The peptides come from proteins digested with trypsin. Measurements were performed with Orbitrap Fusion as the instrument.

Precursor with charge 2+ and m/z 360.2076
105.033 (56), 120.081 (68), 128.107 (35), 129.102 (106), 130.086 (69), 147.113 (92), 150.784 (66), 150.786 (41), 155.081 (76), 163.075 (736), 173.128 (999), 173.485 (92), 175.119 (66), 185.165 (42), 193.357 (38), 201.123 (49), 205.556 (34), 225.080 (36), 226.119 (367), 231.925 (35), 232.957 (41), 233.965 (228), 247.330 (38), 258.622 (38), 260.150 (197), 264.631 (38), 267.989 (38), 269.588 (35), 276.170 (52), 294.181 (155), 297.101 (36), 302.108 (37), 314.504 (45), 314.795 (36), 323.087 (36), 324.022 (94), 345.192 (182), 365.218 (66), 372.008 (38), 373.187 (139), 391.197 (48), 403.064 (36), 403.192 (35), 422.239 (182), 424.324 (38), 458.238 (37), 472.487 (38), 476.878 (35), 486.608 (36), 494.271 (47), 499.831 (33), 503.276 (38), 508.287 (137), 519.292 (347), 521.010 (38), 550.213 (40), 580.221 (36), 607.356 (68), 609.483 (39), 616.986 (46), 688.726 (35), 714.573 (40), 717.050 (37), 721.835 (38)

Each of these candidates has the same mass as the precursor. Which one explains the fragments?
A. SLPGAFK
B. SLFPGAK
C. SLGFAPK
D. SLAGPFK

SLPGAFK, choice A. Matched b and y ions by option: 7 for A, 4 for B, 4 for C and 5 for D.

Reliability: secure, 99%
Annotated peaks: 173.128: a2, 226.119: internal PGA, 519.292: y5, 260.150: y5^2+, 422.239: y4, 294.181: y2, 373.187: internal PGAF, 129.102: y1-H2O, 147.113: y1, 130.086: y1-NH3, 120.081: imm F, 365.218: y3, 276.170: y2-H2O, 201.123: b2